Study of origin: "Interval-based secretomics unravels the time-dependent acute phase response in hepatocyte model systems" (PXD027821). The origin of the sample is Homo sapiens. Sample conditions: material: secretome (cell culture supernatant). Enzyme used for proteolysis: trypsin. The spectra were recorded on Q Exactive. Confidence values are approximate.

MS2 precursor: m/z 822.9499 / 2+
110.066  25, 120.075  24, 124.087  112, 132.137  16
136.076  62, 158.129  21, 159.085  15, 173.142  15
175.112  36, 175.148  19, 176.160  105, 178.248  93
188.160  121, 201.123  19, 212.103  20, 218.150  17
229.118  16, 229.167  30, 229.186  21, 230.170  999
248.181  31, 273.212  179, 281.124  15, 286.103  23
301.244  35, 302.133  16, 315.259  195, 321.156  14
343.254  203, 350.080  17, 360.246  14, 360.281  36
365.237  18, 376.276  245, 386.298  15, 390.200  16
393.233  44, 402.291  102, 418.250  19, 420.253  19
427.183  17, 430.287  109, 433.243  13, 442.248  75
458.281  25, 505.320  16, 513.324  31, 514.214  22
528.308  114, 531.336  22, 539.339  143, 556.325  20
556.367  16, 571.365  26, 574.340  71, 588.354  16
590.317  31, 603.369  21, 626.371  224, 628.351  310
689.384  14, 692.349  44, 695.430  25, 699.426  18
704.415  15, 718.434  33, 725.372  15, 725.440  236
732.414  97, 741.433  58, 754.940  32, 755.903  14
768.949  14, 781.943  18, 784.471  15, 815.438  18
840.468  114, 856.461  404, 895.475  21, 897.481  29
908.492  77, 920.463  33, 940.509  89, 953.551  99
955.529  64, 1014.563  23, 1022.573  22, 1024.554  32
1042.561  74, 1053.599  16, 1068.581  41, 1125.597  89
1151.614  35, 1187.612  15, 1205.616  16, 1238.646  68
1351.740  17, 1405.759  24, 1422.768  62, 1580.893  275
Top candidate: (+229.16)-LSM(+15.99)DIDVSYK(+229.16)
Confidence in the match: very strong
PTMs: a TMT 6/10/11-plex tag on the N-terminus, oxidation on M3 and a TMT 6/10/11-plex tag on K10
Chemical formula: C67[13C]8H123N13[15N]2O23S
Precursor mass error: +0.4 ppm
Cleavages seen: 9 of 9
Taxon: Homo sapiens
Residues whose order the peaks leave open: none
Fragment matches: imm Y (136.08), cleaved tag (230.17), int DVS (302.13), a1 (315.26), b1 (343.25), y1 (376.28), a2 (402.29), b2 (430.29), b3-CH4SO (513.32), y2 (539.34), y3 (626.37), b4-CH4SO (628.35), b4 (692.35), y4 (725.44), b5-CH4SO (741.43), y5 (840.47), b6-CH4SO (856.46), b6 (920.46), y6 (953.55), b7-CH4SO (955.53), b8-CH4SO (1042.56), y7 (1068.58), y8-CH4SO (1151.61), y9-CH4SO (1238.65)